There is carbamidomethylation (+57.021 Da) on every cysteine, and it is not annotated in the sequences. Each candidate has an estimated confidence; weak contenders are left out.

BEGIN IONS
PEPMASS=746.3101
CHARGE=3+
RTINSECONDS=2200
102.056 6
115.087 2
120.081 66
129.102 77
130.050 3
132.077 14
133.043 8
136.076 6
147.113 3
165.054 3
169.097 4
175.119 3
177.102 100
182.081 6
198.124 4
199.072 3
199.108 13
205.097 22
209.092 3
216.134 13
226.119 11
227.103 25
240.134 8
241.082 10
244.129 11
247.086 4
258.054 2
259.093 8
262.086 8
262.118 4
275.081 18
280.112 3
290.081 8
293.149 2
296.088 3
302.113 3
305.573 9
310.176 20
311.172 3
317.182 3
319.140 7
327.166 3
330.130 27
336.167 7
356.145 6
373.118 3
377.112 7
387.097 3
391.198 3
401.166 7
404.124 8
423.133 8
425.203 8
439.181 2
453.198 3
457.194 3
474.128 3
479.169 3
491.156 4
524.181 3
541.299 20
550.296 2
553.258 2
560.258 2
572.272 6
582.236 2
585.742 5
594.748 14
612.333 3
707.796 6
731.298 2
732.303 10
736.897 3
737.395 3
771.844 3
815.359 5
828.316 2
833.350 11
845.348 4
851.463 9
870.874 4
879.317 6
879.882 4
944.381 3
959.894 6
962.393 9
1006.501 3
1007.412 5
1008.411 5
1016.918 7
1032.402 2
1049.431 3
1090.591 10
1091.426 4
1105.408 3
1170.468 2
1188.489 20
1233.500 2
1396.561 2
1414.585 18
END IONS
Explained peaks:
102.056,immonium E
120.081,immonium F
133.043,immonium C(cam)
136.076,immonium Y
177.102,a2
182.081,y1
198.124,internal-SK-H2O
199.108,internal-PE-CO
205.097,b2
209.092,internal-PE-H2O
216.134,internal-SK
227.103,internal-PE
241.082,internal-EE-H2O
244.129,internal-DK
247.086,internal-NC-CO
259.093,internal-EE
262.086,internal-TC
262.118,internal-FN
275.081,internal-NC
290.081,internal-CE
293.149,y2-NH3
302.113,b3-NH3
310.176,y2
319.140,b3
356.145,internal-EPE
377.112,internal-CES
391.198,internal-FDK
404.124,internal-NCE
423.133,internal-CFD
425.203,y3
453.198,internal-PEPE
457.194,internal-PEET
479.169,b4
491.156,internal-NCES
524.181,internal-TCFD
572.272,y4
585.742,y9-H2O^2
594.748,y9^2
707.796,y11^2
732.303,y5
771.844,y12^2
815.359,y13^2
833.350,y6
870.874,y14-H2O^2
879.882,y14^2
944.381,y7-H2O
959.894,y15^2
962.393,y7
1008.411,y16-NH3^2
1016.918,y16^2
1032.402,b9-NH3
1049.431,b9
1091.426,y8
1170.468,y9-H2O
1188.489,y9
1396.561,y11-H2O
1414.585,y11
Peptide candidates:
  GFNCESKPEPEETCFDKY	99%
Mods: only the fixed ones
Monoisotopic mass: 2235.9089 Da
Share of listed intensity explained: 66%
Backbone bonds with an ion: 15 of 17
Source protein: Fibronectin (Fn1, P11276)
Position in protein: 85-102
Species: Mus musculus
Measured neutral mass: 2235.908 Da
Cleavage: one end was not made by the enzyme

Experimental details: The material is from Mus musculus. Sample conditions: treatment: pulsed SILAC heavy lysine diet. The enzyme used for digestion was trypsin. The peptide ions were fragmented by HCD.